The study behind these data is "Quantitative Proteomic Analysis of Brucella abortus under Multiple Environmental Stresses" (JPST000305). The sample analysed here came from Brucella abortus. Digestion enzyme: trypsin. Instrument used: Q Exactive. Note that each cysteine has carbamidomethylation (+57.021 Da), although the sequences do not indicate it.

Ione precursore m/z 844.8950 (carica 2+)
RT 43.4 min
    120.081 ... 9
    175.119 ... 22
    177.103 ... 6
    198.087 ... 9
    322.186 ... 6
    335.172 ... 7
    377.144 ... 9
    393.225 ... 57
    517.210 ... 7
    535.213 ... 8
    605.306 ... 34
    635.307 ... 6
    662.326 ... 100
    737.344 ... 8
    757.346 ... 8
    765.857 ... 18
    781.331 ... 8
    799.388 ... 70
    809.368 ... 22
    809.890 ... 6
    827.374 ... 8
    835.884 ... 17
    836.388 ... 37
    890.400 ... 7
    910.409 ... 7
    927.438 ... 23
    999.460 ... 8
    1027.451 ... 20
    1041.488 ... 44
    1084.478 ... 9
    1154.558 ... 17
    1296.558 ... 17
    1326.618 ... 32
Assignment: ASGFGDLNQHGPDAFR - 99%
Mods: none | Chemical formula: C73H105N23O24 | Theoretical neutral mass: 1687.7703 Da | Bond coverage: 14 of 15 | Source protein: methylmalonate-semialdehyde dehydrogenase (CoA acylating) (mmsA, Q57B58) | Residues: 455-470
Identified fragments:
- F immonium, 120.081
- y1, 175.119
- b3-H2O, 198.087
- y2, 322.186
- GFGD internal, 377.144
- y3, 393.225
- b6-H2O, 517.210
- b6, 535.213
- y5, 605.306
- y11²⁺, 635.307
- y6, 662.326
- y13²⁺, 737.344
- y14-NH3²⁺, 757.346
- y14²⁺, 765.857
- y7, 799.388
- y15²⁺, 809.368
- precursor-H2O²⁺, 835.884
- precursor-NH3²⁺, 836.388
- b9, 890.400
- y8-NH3, 910.409
- y8, 927.438
- a10, 999.460
- b10, 1027.451
- y9, 1041.488
- b11, 1084.478
- y10, 1154.558
- b13, 1296.558
- y12, 1326.618